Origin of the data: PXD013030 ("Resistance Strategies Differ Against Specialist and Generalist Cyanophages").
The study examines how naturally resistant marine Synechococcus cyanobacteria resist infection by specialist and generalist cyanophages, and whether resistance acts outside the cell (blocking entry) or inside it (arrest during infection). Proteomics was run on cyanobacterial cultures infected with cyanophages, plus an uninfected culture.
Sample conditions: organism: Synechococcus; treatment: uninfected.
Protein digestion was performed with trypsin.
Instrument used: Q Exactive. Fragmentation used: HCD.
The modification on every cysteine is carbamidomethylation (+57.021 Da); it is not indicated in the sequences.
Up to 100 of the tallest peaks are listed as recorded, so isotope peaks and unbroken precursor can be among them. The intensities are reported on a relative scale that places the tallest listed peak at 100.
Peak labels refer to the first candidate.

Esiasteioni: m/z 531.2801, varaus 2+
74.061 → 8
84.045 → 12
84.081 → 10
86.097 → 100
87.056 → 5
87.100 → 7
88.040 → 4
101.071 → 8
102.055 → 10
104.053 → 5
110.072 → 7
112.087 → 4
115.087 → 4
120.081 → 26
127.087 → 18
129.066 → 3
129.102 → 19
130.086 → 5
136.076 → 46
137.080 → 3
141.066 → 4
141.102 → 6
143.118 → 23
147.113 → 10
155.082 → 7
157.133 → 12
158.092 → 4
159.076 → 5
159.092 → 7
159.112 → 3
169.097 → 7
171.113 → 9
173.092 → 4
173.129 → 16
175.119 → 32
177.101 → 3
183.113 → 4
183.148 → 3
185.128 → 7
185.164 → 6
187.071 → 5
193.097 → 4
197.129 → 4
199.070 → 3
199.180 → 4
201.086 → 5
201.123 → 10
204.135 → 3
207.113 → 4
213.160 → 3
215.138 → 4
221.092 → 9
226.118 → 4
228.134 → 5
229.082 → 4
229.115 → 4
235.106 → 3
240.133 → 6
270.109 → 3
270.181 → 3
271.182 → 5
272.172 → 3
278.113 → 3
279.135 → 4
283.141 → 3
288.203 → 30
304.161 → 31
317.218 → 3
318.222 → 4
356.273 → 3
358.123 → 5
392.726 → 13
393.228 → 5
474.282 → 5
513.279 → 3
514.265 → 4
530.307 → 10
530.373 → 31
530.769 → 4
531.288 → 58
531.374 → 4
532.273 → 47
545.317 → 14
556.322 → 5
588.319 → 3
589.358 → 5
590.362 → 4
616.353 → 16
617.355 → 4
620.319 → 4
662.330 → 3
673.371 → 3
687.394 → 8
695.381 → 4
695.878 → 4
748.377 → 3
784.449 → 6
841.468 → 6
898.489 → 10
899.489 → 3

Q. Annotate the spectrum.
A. 86.097 (immonium L/I) | 87.100 (immonium L/I isotope) | 112.087 (immonium R-NH3) | 136.076 (immonium Y) | 137.080 (immonium Y isotope) | 158.092 (y1-NH3) | 159.092 (immonium W) | 175.119 (y1) | 193.097 (a2) | 221.092 (b2) | 226.118 (internal-GPA) | 240.133 (internal-PAA) | 278.113 (b3) | 283.141 (internal-GGPA) | 288.203 (y2) | 392.726 (y7^2+) | 393.228 (y7^2+ isotope) | 474.282 (y3) | 545.317 (y4) | 616.353 (y5) | 617.355 (y5 isotope) | 687.394 (y6) | 784.449 (y7) | 841.468 (y8) | 898.489 (y9) | 899.489 (y9 isotope)

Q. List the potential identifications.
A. YGGPAAAWLR - 99%

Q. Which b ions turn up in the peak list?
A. b2 and b3.

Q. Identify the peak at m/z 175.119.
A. The peak at m/z 175.119 belongs to y1, i.e. the last residue (R), charge 1+.

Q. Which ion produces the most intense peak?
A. The peak at m/z 86.097 is immonium L/I: the immonium ion of leucine or isoleucine.